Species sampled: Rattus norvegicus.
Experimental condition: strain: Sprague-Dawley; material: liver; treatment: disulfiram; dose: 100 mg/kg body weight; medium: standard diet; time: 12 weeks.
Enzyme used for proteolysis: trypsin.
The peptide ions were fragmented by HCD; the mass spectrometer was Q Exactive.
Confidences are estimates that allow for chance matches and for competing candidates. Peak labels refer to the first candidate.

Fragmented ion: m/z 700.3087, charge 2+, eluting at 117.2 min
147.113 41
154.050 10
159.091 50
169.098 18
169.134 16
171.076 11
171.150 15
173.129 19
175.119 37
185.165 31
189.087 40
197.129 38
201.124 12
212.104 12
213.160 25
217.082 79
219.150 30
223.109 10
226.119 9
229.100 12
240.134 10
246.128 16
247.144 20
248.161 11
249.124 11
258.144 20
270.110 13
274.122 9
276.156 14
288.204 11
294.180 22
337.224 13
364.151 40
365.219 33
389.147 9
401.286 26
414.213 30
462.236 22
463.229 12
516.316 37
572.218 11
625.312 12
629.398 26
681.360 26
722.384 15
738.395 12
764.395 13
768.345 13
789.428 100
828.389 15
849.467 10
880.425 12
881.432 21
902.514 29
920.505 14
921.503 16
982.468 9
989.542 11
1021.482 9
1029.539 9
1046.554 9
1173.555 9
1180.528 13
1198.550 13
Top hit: not identified
Observed mass: 1398.603 Da